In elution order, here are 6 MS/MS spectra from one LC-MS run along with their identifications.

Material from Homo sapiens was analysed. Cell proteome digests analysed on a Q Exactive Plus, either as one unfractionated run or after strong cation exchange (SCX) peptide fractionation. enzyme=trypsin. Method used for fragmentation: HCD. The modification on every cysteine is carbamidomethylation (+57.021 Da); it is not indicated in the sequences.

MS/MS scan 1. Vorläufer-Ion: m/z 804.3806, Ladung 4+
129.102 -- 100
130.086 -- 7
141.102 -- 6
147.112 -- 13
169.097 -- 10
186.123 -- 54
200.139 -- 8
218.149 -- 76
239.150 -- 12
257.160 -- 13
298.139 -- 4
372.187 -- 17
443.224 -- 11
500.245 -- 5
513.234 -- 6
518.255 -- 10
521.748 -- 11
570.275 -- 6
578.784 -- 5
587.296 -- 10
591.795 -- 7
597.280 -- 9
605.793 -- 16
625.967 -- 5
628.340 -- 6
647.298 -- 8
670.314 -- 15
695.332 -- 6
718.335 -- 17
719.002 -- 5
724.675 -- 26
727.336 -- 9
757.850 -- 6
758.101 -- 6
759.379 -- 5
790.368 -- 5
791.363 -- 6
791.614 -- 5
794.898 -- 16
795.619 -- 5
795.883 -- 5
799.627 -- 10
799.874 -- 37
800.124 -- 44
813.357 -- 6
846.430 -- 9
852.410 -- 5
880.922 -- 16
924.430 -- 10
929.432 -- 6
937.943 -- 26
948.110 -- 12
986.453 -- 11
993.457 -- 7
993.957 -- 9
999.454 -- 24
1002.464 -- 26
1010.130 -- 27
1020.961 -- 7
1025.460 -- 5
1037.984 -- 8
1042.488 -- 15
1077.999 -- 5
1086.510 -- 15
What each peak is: y1 147.112; y2 218.149; y6 518.255; y7 647.298; y8 718.335; y9 846.430; y12 2+ 587.296; y14 2+ 695.332; y15 2+ 759.379; y16 2+ 794.898; y17 2+ 852.410; y18 2+ 880.922; y19 2+ 937.943; y20 2+ 1002.464; y21 2+ 1037.984; y22 2+ 1086.510; y22 3+ 724.675; y28 3+ 924.430; y29 3+ 948.110; y30 3+ 986.453; y31 3+ 1010.130; y31 4+ 757.850; b2 186.123; b3 257.160; b4 372.187; b5 443.224; b6 500.245; b7 628.340; b11 1042.488; b11 2+ 521.748; b12 2+ 570.275; b13 2+ 605.793; b14 2+ 670.314; b15 2+ 727.336; b17 2+ 813.357; b21 2+ 1020.961; b31 3+ 999.454; y1-H2O 129.102; y1-NH3 130.086; y2-H2O 200.139; y12-NH3 2+ 578.784; y19-NH3 2+ 929.432; y20-H2O 2+ 993.457; y20-NH3 2+ 993.957; y22-NH3 2+ 1077.999; b2-NH3 169.097; b3-H2O 239.150; b11-NH3 1025.460; b11-NH3 2+ 513.234; b13-NH3 2+ 597.280; parent-H2O 4+ 799.627; parent-NH3 4+ 799.874; internal-PAE 298.139; y31 4+ isotope 758.101; parent-NH3 4+ isotope 800.124
Call: GKADAGKEGNNPAENGDAKTDQAQKAEGAGDAK at M+1 (90%)
Calculated mass: 3212.4930 Da | Order not shown by the fragments: G1-K2, E8-N11, T20-D21, Q22-Q24, G28-D31

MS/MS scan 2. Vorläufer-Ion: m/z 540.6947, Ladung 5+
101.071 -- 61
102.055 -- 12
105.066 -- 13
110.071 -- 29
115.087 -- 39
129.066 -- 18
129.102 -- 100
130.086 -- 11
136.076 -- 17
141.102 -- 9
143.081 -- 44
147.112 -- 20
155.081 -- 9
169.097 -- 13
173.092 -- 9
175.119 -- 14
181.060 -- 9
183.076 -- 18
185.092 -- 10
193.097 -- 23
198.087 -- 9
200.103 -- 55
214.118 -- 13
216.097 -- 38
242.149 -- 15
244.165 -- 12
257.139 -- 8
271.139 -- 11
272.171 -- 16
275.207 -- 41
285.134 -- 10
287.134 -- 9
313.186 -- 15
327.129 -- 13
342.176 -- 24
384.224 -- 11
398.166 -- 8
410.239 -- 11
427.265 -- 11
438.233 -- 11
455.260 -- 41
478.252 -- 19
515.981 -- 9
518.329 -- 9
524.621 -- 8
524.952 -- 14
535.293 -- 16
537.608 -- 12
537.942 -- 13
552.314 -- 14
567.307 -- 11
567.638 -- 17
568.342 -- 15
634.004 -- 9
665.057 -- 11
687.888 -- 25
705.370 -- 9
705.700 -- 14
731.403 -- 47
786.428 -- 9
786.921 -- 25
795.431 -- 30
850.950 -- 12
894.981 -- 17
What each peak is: y1 147.112; y2 275.207; y4 518.329; y12 2+ 687.888; y13 2+ 731.403; y14 2+ 795.431; y16 2+ 894.981; b2 143.081; b3 214.118; b4 342.176; b5 455.260; b6 568.342; y1-H2O 129.102; y1-NH3 130.086; y14-H2O 2+ 786.428; y14-NH3 2+ 786.921; y15-NH3 2+ 850.950; b5-NH3 438.233; a2 115.087; a5 427.265; internal-SGA-H2O 198.087; internal-SGA 216.097; internal-AAQ 271.139; internal-SQA 287.134; internal-AQL 313.186; internal-AAQL 384.224; Imm-Q 101.071
Call: AAAQLLQSQAQQSGAQQTKKDKDKK (99%)
Calculated mass: 2698.4362 Da | Error: +0.3 ppm | Order not shown by the fragments: Q7-Q9, A10-Q11, G14-D21, K22-D23

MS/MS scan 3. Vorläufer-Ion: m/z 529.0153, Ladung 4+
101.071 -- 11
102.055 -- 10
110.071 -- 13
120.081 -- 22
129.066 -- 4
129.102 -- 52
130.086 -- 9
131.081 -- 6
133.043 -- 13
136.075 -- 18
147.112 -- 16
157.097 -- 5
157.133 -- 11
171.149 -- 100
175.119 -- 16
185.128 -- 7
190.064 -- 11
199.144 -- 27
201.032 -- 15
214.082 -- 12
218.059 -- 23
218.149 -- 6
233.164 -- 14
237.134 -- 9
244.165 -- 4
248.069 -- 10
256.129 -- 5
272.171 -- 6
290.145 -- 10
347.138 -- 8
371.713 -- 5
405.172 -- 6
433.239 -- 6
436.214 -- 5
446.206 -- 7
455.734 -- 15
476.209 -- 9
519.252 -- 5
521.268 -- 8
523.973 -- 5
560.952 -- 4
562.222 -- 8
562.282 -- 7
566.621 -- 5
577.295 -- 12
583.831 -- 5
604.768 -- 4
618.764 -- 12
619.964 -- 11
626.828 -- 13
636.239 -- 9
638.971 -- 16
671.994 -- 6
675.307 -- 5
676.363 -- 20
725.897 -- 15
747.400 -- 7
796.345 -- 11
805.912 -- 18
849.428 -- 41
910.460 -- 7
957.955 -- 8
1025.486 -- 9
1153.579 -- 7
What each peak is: y1 147.112; y2 218.149; y4 433.239; y5 562.282; y7 747.400; y8 910.460; y8 2+ 455.734; y9 1025.486; y10 1153.579; y10 2+ 577.295; y11 2+ 626.828; y12 2+ 676.363; y13 2+ 725.897; y14 2+ 805.912; y15 2+ 849.428; y15 3+ 566.621; y16 3+ 619.964; y17 2+ 957.955; y17 3+ 638.971; y18 3+ 671.994; b2 199.144; y1-H2O 129.102; y1-NH3 130.086; b12-NH3 2+ 675.307; a2 171.149; internal-VG 157.097; internal-GC-CO 190.064; internal-GC 218.059; internal-CS 248.069; internal-SCV 347.138; internal-SCVV 446.206; Imm-Q 101.071; Imm-E 102.055; Imm-C(cam) 133.043; Imm-Y 136.075
Call: VVGCSCVVVKDYGKESQAK (99%)
Calculated mass: 2112.0344 Da | Error: -1.1 ppm | Order not shown by the fragments: G13-K14, S16-Q17

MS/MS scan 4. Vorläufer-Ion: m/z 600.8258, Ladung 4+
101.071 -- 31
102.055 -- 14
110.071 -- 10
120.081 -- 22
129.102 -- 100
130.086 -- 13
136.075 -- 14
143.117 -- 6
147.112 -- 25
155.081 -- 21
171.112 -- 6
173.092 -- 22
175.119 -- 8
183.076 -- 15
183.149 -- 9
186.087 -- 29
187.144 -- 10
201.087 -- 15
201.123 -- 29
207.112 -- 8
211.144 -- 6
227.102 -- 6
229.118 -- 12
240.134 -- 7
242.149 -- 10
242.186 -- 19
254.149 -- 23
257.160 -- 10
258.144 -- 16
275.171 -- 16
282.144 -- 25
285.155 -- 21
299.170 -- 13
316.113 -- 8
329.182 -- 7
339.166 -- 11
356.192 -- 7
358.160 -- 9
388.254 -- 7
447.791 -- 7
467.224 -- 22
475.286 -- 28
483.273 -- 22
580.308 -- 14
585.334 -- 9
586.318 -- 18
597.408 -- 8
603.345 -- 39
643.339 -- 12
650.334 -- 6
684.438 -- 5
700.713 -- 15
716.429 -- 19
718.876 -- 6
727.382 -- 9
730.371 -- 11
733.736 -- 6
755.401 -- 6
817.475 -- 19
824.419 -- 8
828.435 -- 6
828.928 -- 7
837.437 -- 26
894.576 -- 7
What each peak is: y1 147.112; y2 275.171; y3 388.254; y4 475.286; y5 603.345; y6 716.429; y7 817.475; y15 2+ 837.437; y19 3+ 700.713; y20 3+ 733.736; b2 201.087; y1-H2O 129.102; y1-NH3 130.086; y2-H2O 257.160; y2-NH3 258.144; y5-H2O 585.334; y5-NH3 586.318; y15-H2O 2+ 828.435; y15-NH3 2+ 828.928; b2-H2O 183.076; b3-H2O 282.144; b4-H2O 339.166; b5-H2O 467.224; b6-H2O 580.308; b14-H2O 2+ 718.876; a1 102.055; a2 173.092; internal-AV-CO 143.117; internal-AV 171.112; internal-GQ 186.087; internal-SL 201.123; internal-QL 242.149; internal-LK 242.186; internal-VGQ 285.155; internal-GQL 299.170; internal-LQS 329.182; internal-AVGQ 356.192; Imm-Q 101.071
Call: EAVGQLKPTGKEDTQTLQSLQK at M+1 (90%)
Calculated mass: 2398.2704 Da | Order not shown by the fragments: E1-A2, G4-K7, P8-Q15

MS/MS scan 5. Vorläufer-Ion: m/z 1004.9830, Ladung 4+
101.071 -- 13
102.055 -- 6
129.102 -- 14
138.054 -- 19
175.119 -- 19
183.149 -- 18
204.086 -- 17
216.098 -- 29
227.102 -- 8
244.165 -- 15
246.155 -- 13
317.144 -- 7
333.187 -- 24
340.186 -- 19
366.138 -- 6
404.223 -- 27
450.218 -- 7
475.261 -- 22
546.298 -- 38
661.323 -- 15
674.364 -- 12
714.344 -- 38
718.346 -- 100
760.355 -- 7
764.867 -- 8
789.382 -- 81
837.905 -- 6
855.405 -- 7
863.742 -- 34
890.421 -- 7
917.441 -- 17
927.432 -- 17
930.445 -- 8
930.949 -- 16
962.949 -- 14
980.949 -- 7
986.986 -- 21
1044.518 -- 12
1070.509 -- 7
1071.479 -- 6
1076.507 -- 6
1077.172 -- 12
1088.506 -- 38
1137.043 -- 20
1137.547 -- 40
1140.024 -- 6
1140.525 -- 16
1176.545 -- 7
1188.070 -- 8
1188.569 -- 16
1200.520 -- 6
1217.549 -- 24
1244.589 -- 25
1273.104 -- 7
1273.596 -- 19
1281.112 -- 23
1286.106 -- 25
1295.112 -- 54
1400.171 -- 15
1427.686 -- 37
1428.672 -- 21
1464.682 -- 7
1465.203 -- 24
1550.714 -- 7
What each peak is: y1 175.119; y2 246.155; y3 333.187; y4 404.223; y5 475.261; y7 661.323; y8 718.346; y9 789.382; y10 917.441; y12 1088.506; y13 1217.549; y15 1427.686; y15 2+ 714.344; y16 2+ 764.867; b4 546.298; b5 674.364; b14 2+ 837.905; b16 2+ 930.445; b17 2+ 986.986; b20 2+ 1137.043; b22 2+ 1244.589; b23 2+ 1295.112; b23 3+ 863.742; b25 2+ 1400.171; b26 2+ 1464.682; b29 3+ 1076.507; y10-H2O 2+ 450.218; y12-NH3 1071.479; y13-NH3 1200.520; b23-H2O 2+ 1286.106; internal-TN 216.098; internal-TNT 317.144; internal-PIE 340.186; Imm-Q 101.071; Imm-E 102.055; b16 2+ isotope 930.949; b20 2+ isotope 1137.547
Call: FREIQQELSSGRNEGQLNGETNTPIEGNQAGDAAASAR at M+1 (85%)
Calculated mass: 4014.9016 Da | Order not shown by the fragments: F1-I4, Q6-E14, G15-Q16, N18-E20, T21-N22, P24-I25, G27-N28, D32-A33

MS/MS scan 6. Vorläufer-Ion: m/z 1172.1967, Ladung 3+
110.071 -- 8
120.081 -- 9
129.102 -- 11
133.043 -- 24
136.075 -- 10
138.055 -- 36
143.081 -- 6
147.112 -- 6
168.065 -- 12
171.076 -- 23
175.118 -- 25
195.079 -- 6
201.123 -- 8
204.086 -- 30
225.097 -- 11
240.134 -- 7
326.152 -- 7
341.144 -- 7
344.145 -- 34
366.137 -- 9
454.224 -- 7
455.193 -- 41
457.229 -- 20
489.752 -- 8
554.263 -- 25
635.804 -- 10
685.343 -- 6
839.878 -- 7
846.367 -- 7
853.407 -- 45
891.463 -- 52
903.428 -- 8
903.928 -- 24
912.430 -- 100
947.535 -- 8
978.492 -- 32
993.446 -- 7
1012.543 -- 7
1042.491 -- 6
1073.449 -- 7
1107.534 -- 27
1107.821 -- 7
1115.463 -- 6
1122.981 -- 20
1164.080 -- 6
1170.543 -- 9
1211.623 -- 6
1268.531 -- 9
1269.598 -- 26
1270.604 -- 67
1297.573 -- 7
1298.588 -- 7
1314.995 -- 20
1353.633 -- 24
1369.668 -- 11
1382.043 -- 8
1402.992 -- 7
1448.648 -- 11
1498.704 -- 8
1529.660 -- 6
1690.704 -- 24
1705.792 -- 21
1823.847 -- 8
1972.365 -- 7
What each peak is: y1 175.118; y7 891.463; y8 978.492; y8 2+ 489.752; y9 1107.534; y9 2+ 554.263; y10 1270.604; y10 2+ 635.804; y11 1369.668; y11 2+ 685.343; y12 1498.704; y15 1823.847; y15 2+ 912.430; y18 2+ 1122.981; y21 2+ 1297.573; b3 344.145; b4 457.229; b10 1170.543; b11 1269.598; b14 1690.704; b21 2+ 1268.531; y15-H2O 2+ 903.428; y15-NH3 2+ 903.928; a2 201.123; internal-PPM 326.152; internal-PPME 455.193; Imm-H 110.071; Imm-F 120.081; Imm-C(cam) 133.043; Imm-Y 136.075
Call: IDDIYGDQHLVCTCPPMEVYESPFSEQKR at M+1 (90%)
Calculated mass: 3512.5687 Da | Order not shown by the fragments: I1-D3, Y5-Q8, H9-L10, C12-C14, P15-M17, P23-K28